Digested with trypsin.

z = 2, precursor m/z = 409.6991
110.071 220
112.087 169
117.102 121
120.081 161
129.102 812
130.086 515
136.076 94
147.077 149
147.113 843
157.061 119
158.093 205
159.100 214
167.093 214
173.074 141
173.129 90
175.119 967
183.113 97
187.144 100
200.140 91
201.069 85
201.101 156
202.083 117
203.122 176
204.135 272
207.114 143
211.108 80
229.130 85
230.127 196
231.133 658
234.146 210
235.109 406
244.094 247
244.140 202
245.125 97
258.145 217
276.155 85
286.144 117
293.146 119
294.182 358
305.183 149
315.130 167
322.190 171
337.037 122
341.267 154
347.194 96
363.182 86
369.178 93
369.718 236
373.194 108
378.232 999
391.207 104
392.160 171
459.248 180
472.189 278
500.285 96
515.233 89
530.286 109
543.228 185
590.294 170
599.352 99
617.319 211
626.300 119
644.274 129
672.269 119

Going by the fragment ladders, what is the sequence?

Precursor m/z 409.6991, charge 2+, neutral mass 817.384 Da.

y ladder, read from the C-terminal end, beginning with water plus a proton (19.018):
y1 175.119: +156.101 = R
y2 322.190: +147.071 = F
y3 459.248: +137.058 = H
y4 530.286: +71.038 = A
y5 617.319: +87.033 = S
From the final y ion to the full peptide (MH+): 201.07 = tentatively N + S, order unknown

These singly charged ions give only part of the sequence: [gap 201.07]SAHFR.

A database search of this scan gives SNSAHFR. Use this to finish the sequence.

Gap 201.07 -> SN (201.075)
Calculated mass 817.383 Da; observed 817.384 Da.

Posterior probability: 95%
Peak annotations: y1 (175.119), y2 (322.190), y3 (459.248), y4 (530.286), y5 (617.319), b2 (202.083), y1-NH3 (158.093), Imm-H (110.071), Imm-R-NH3 (112.087), Imm-F (120.081)